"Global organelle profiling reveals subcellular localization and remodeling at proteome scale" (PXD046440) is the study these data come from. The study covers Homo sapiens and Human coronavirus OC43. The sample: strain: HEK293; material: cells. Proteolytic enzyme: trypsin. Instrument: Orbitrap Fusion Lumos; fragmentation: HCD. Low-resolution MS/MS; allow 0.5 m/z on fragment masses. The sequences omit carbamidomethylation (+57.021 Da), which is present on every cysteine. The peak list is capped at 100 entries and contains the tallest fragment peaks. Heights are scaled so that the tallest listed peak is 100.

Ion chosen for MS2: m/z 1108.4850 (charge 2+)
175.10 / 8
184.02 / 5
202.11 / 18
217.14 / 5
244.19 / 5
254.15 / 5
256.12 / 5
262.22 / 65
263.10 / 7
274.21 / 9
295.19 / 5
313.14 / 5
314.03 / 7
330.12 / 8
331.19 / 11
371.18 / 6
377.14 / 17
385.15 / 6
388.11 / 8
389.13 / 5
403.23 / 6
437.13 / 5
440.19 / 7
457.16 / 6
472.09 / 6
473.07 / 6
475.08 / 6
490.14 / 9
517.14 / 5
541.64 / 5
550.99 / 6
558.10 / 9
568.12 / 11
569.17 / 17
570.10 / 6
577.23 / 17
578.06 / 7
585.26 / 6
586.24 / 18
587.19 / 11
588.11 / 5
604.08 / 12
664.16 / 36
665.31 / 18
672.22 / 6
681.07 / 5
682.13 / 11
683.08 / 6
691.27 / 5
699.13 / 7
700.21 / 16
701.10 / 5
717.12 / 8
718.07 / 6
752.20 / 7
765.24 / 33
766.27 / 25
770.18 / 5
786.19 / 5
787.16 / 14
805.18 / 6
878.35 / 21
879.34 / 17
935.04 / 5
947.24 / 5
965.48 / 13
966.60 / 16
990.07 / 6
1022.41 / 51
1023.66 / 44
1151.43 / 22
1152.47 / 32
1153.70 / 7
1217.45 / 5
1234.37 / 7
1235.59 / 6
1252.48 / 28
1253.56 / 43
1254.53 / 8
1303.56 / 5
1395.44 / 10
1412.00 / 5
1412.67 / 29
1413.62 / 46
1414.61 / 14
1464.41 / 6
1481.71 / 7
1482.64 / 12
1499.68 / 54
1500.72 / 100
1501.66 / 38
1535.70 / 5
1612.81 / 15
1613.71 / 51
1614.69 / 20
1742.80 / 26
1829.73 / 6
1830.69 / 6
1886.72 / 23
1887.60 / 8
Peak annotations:
ion	m/z
y1	175.10
y2	262.22
y3	377.14
y4	490.14
y5	577.23
y6	664.16
y7	765.24
y8	878.35
y9	965.48
y10	1022.41
y11	1151.43
y12	1252.48
y13	1412.67
y14	1499.68
y15	1612.81
b2	202.11
b3	331.19
b4	388.11
b5	475.08
b6	604.08
b7	717.12
y2-H2O	244.19
y4-H2O	472.09
y4-NH3	473.07
y13-NH3	1395.44
y14-H2O	1481.71
y14-NH3	1482.64
b2-H2O	184.02
b3-H2O	313.14
b3-NH3	314.03
b4-NH3	371.18
b5-H2O	457.16
b6-H2O	586.24
b7-H2O	699.13
b7-NH3	700.21
b8-H2O	786.19
b8-NH3	787.16
b9-NH3	947.24
y5 M+1	578.06
y6 M+1	665.31
b7-NH3 M+1	701.10
Peptide: NSEGSELSCTEGSLTSSLDSR
ID confidence: confident, 99%
Other candidates: -
Elemental formula: C85H142N26O41S | Precursor error: +0.4 ppm | Intensity explained: 45% | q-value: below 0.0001 | Protein's organism: Homo sapiens